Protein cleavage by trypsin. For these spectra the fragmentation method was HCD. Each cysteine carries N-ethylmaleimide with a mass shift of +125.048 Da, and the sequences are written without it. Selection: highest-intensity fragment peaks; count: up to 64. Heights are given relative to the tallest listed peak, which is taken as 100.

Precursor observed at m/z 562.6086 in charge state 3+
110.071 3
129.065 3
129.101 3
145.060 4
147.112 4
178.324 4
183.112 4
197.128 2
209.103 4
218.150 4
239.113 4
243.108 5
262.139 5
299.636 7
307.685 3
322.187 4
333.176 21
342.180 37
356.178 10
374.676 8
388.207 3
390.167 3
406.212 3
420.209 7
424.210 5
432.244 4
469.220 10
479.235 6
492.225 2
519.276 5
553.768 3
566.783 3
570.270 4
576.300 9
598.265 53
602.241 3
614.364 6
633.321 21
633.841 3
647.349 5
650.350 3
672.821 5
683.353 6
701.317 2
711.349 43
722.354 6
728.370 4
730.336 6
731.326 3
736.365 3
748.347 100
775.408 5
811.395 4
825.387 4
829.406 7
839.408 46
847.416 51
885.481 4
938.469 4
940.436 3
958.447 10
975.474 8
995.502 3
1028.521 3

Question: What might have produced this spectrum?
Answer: AHLM(ox)EIQVN(deam)GGSVADK
How sure: firm
Not ruled out: -

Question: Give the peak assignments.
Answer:
110.07 imm H
129.10 y1-H2O
145.06 GS internal
147.11 y1
209.10 b2
262.14 y2
299.64 b5++
322.19 b3
333.18 y3
356.18 b6++
374.68 y8++
390.17 LM(ox)E internal
420.21 b7++
424.21 y9++
432.24 y4
469.22 b4
479.24 y10-H2O++
519.28 y5
570.27 a5
576.30 y6
598.27 b5
633.32 y7
647.35 b6-CH4SO
683.35 a6
711.35 b6
730.34 y8-H2O
731.33 y8-NH3
748.35 y8
775.41 b7-CH4SO
829.41 y9-H2O
839.41 b7
847.42 y9
938.47 b8
958.45 y10-NH3
975.47 y10